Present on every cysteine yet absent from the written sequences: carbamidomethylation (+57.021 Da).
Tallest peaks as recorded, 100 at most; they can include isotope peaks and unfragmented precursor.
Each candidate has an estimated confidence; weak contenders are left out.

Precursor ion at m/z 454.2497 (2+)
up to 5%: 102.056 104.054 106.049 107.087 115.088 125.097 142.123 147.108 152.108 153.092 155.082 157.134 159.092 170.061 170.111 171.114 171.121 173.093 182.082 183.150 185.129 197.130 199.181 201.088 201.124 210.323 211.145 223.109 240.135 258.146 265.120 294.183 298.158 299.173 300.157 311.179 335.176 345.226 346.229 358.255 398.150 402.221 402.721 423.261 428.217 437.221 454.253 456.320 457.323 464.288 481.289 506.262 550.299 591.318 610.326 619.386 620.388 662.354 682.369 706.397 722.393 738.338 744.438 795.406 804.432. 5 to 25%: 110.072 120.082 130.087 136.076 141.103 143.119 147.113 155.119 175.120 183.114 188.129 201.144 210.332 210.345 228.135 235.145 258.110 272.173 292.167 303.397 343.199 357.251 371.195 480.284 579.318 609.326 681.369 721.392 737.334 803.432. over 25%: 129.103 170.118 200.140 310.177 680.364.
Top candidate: NIAEGIYK
Posterior probability: 99%
Molecular formula: C41H66N10O13
Error: +4.1 ppm
Matched intensity: 50%
Backbone bonds with an ion: 6 of 7
Precursor neutral mass: 906.485 Da
Order taken from the database: N1-I2
Assignments: y(1) +K = 147.113; y(2) +Y = 310.177; y(3) +I = 423.261; y(4) +G = 480.284; y(5) +E = 609.326; y(6) +A = 680.364; b(2) +NI = 228.135; b(3) +A = 299.173; b(4) +E = 428.217; y(1)-H2O = 129.103; y(1)-NH3 = 130.087; y(2)-H2O = 292.167; y(5)-H2O = 591.318; y(6)-H2O = 662.354; a(2) = 200.140; prec++ = 454.253; int(AEG) = 258.110; int(EGI) = 300.157; int(IAEG) = 371.195; Imm-E = 102.056; Imm-Y = 136.076; a(2) isotope = 201.144; y(2) isotope = 311.179; y(4) isotope = 481.289; y(5) isotope = 610.326; y(6) isotope = 681.369; y(6) 2nd isotope = 682.369

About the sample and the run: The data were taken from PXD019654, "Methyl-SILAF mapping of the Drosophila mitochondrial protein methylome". Sampled organism(s): Drosophila melanogaster. Protease: trypsin. The method of fragmentation was HCD.